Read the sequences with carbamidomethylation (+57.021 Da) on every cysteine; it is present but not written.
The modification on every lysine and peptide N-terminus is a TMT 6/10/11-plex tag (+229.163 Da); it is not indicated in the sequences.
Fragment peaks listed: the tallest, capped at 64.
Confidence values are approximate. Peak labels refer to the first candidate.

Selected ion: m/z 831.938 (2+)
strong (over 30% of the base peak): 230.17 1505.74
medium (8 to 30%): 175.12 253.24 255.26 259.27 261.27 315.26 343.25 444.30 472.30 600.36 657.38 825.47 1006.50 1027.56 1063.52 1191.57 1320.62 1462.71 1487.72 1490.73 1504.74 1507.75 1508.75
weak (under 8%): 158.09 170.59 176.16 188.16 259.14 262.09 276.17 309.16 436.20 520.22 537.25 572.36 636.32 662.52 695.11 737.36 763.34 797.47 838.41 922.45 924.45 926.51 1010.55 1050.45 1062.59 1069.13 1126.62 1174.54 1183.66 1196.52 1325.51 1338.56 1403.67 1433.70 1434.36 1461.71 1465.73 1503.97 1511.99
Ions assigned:
y1+ +R 175.12
y2+ +T 276.17
y3+ +C 436.20
y4+ +T 537.25
y5+ +V 636.32
y6+ +T 737.36
y7+ +T 838.41
y9+ +PA 1006.50
y10+ +G 1063.52
y11+ +Q 1191.57
y12+ +E 1320.62
b1+ +L 343.25
b2+ +E 472.30
b3+ +Q 600.36
b4+ +G 657.38
b6+ +PA 825.47
b7+ +T 926.51
b8+ +T 1027.56
b9+ +V 1126.62
y1-NH3+ 158.09
y2-NH3+ 259.14
y4-NH3+ 520.22
y11-NH3+ 1174.54
a1+ 315.26
a2+ 444.30
a3+ 572.36
a6+ 797.47
cleaved tag 230.17
Best hit: LEQGPATTVTCTR (99%)
Mods: only the fixed ones
Formula: C66[13C]4H120N19[15N]O24S
Monoisotopic mass: 1661.8610 Da
Intensity explained: 42%
Backbone bonds with an ion: 11 of 12
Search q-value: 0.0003
Precursor neutral mass: 1661.861 Da

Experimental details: Sample origin: Mytilus galloprovincialis. Conditions of this sample: run type: fraction series; material: gills; mixed conditions: control, solvent control (acetone) and TDCPP 10 µg/L at 7 and 28 days; extract: high pH reversed-phase peptide fraction; fraction: fraction 4. Digestion was done with trypsin. Run on LTQ Orbitrap Elite.